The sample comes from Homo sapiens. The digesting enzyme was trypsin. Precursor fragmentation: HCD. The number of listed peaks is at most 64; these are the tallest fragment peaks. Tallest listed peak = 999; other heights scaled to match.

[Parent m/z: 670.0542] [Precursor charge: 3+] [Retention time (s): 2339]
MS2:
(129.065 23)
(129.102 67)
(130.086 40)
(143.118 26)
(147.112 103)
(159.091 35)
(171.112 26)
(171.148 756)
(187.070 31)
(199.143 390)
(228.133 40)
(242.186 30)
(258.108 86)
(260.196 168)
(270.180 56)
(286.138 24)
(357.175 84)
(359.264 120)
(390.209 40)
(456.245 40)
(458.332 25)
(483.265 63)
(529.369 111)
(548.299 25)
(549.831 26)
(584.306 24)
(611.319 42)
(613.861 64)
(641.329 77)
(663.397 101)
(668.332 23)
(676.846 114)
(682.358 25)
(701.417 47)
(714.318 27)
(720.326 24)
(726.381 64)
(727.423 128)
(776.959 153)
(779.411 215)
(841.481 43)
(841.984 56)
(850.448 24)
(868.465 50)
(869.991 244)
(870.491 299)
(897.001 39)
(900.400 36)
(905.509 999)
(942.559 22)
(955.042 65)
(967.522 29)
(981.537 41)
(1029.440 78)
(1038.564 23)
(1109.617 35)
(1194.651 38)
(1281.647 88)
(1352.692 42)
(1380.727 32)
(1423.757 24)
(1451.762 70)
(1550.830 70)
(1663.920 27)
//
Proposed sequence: VVAGEVQVQRLQGDAVVLK
Conf.: very high
Also possible: none close
Theoretical neutral mass: 2007.1477 Da
Precursor mass error: -3.4 ppm
Bond coverage: 16 of 18
Protein match: Immunoglobulin superfamily member 8 (IGSF8, Q969P0)
Position in protein: 95-113
Organism: Homo sapiens
Observed mass: 2007.141 Da
Matched peaks: y1 at 147.112; y2 at 260.196; y3 at 359.264; y4 at 458.332; y5 at 529.369; y7 at 701.417; y9 at 942.559; y10^2+ at 549.831; y11^2+ at 613.861; y12^2+ at 663.397; y13^2+ at 727.423; y14^2+ at 776.959; y15^2+ at 841.481; y16^2+ at 869.991; y17^2+ at 905.509; y18^2+ at 955.042; b2 at 199.143; b3 at 270.180; b5 at 456.245; b15 at 1550.830; y1-H2O at 129.102; y1-NH3 at 130.086; y17-NH3^2+ at 897.001; a2 at 171.148; a3 at 242.186; int AG at 129.065; int VA-CO at 143.118; int VA at 171.112; int GE at 187.070; int VQ at 228.133; int AGE at 258.108; int GEV at 286.138; int EVQ at 357.175; y15^2+ isotope at 841.984; y16^2+ isotope at 870.491